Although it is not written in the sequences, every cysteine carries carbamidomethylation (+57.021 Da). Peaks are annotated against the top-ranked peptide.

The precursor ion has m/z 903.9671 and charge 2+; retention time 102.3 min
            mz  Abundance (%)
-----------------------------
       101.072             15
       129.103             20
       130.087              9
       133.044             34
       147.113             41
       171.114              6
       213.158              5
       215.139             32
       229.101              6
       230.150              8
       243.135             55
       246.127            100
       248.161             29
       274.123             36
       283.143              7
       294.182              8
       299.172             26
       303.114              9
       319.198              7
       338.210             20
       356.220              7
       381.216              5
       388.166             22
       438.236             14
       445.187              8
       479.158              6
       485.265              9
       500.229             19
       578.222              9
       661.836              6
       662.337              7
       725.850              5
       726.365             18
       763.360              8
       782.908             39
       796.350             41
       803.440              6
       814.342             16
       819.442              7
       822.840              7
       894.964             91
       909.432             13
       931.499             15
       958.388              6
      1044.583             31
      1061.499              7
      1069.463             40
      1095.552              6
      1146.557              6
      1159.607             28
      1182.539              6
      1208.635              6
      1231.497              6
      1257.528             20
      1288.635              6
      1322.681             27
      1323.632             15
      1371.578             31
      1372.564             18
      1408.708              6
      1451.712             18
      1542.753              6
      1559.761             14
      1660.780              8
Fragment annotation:
147.11  y1
248.16  y2
319.20  y3
803.44  y7
931.50  y8
1044.58  y9
1159.61  y10
1322.68  y11
661.84  y11++
1451.71  y12
726.37  y12++
782.91  y13++
243.14  b2
356.22  b3
485.27  b4
763.36  b6
1288.64  b10
1559.76  b13
129.10  y1-H2O
130.09  y1-NH3
230.15  y2-H2O
338.21  b3-H2O
1542.75  b13-NH3
215.14  a2
894.96  parent-H2O++
101.07  Imm-Q
662.34  y11++ isotope
Assignment: ELLEYDLQQREAATK
Confidence: 99%
Modified residues: none | Elemental formula: C78H127N21O28 | Theoretical neutral mass: 1805.9159 Da | Mass error: +2.0 ppm | Matched intensity: 49% | Protein match: E3 ubiquitin-protein ligase UBR4 (UBR4, Q5T4S7) | Residues: 3827-3841 | Taxon: Homo sapiens | Residues whose order the peaks leave open: E1-L2, Q9-R10, E11-A12

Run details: Species: Homo sapiens. Recorded for this sample: material: colorectal tissue, microdissected cells (FFPE); clinical group: adenoma. The protein sample was treated with trypsin for digestion. MS/MS fragmentation: HCD.